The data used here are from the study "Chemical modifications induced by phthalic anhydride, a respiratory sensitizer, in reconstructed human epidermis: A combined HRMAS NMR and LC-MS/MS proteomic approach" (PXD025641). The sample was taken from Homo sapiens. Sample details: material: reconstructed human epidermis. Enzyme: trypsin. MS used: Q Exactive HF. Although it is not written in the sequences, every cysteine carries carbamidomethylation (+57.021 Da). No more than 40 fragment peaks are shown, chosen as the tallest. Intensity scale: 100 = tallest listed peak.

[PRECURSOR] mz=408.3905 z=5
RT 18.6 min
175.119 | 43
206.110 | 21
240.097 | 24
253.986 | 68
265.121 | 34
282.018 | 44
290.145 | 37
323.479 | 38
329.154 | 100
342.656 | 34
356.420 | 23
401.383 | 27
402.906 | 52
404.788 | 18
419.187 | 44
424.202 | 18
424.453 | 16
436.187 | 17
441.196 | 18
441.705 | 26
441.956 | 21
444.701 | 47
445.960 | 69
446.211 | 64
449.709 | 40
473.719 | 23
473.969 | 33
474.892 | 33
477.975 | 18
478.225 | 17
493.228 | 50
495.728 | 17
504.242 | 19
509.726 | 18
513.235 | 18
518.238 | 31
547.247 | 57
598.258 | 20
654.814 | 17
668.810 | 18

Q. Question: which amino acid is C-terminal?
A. R, that is, arginine.

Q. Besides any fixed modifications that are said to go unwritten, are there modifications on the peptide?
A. Negative.

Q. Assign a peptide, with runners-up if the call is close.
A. {"EQSRDGSRHPGFHQEDR": 0.99}

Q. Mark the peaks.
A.
m/z 175.119: y(1)
m/z 240.097: b(2)-H2O
m/z 265.121: y(4)-H2O 2+
m/z 290.145: y(2)
m/z 329.154: y(8) 3+
m/z 342.656: y(5) 2+
m/z 404.788: precursor-H2O 5+
m/z 419.187: y(3)
m/z 436.187: y(7)-NH3 2+
m/z 444.701: y(7) 2+
m/z 449.709: b(8)-H2O 2+
m/z 474.892: y(12) 3+
m/z 493.228: y(8) 2+
m/z 513.235: y(13) 3+
m/z 518.238: b(9)-H2O 2+
m/z 547.247: y(4)
m/z 598.258: b(5)-H2O
m/z 668.810: b(12)-H2O 2+

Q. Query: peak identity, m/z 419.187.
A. m/z 419.187 corresponds to y(3), i.e. the last 3 residues (EDR), charge 1+.